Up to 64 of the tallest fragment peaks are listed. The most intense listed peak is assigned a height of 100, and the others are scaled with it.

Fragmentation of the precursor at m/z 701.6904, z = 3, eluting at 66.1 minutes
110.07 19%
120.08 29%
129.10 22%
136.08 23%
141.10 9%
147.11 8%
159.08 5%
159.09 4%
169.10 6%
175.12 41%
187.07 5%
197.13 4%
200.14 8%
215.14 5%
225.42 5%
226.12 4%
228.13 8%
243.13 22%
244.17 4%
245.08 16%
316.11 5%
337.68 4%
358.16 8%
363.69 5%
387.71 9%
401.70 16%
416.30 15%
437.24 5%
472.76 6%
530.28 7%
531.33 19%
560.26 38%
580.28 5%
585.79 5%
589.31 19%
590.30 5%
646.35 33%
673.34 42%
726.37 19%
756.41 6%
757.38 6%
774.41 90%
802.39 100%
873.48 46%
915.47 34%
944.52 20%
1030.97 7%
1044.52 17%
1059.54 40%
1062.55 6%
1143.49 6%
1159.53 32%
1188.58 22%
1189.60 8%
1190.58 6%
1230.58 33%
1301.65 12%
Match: RGMSQLELEDAVQDDLKR, confident, 99%
Elemental formula: C86H147N27O32S
Error: +3.2 ppm
Backbone bonds with an ion: 12 of 17
Protein: Coatomer subunit beta (LOC101248531, A0A3Q7IMC4)
Protein's organism: Solanum lycopersicum
Measured neutral mass: 2102.049 Da
Fragment assignments: {"159.08": "int(DA-CO)", "175.12": "y_1", "187.07": "int(DA)", "200.14": "y_3-NH3(2+)", "215.14": "int(LE-CO)", "228.13": "int(VQ)", "243.13": "int(LE)", "245.08": "int(ED)", "316.11": "int(EDA)", "358.16": "int(LED)", "387.71": "y_6(2+)", "401.70": "b_7(2+)", "416.30": "y_3", "437.24": "y_7(2+)", "472.76": "y_8(2+)", "530.28": "y_9(2+)", "531.33": "y_4", "560.26": "b_5", "580.28": "b_10(2+)", "585.79": "y_10-H2O(2+)", "646.35": "y_5", "673.34": "b_6", "756.41": "y_6-H2O", "757.38": "y_6-NH3", "774.41": "y_6", "802.39": "b_7", "873.48": "y_7", "915.47": "b_8", "944.52": "y_8", "1044.52": "b_9", "1059.54": "y_9", "1159.53": "b_10", "1188.58": "y_10", "1230.58": "b_11"}

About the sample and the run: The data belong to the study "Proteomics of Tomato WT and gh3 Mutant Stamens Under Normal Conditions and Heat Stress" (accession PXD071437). Organism of origin: Solanum lycopersicum. Sample conditions: strain: Micro-Tom; material: stamens from 10 mm floral buds. Digestion of the proteins employed trypsin. Instrument of acquisition: Q Exactive.